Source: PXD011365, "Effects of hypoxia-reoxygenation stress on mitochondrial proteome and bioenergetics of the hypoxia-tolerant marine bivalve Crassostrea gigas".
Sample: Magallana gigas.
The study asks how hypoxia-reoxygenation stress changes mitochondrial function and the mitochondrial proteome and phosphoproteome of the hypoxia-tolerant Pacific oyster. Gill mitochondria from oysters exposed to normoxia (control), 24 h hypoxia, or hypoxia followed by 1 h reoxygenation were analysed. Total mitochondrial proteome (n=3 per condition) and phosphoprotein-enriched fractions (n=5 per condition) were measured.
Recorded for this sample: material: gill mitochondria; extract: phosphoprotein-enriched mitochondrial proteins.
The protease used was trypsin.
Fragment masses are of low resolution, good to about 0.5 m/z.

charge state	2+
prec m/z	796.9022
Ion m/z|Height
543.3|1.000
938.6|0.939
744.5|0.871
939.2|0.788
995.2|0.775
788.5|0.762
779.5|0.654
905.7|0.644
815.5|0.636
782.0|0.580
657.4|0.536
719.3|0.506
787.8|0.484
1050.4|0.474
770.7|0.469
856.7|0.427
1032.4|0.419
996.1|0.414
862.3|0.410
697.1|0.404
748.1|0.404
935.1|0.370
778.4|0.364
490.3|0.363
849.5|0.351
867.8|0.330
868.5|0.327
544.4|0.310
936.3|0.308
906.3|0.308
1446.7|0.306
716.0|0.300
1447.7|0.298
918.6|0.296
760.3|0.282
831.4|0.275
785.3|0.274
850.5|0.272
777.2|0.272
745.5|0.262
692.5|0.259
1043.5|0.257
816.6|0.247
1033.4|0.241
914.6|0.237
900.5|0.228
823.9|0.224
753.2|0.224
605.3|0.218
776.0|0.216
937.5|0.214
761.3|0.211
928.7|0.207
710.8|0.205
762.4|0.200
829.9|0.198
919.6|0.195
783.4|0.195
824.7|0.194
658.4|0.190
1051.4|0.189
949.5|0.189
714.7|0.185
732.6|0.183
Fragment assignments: 543.3 is y4, 657.4 is y5, 744.5 is y6, 815.5 is y7, 914.6 is y8, 1043.5 is y9, 778.4 is b7, 849.5 is b8, 1050.4 is b10, 1446.7 is b13, 760.3 is b7-H2O, 831.4 is b8-H2O, 918.6 is b9-H2O, 787.8 is precursor-H2O++, 544.4 is y4 isotope, 658.4 is y5 isotope, 745.5 is y6 isotope, 816.6 is y7 isotope, 919.6 is b9-H2O isotope, 1051.4 is b10 isotope, 1447.7 is b13 isotope
Ranked matches:
1. TAFTEEVASNPWLK (0.99)
Precursor mass error: +1.0 ppm; Intensity explained: 34%; Neutral mass: 1591.790 Da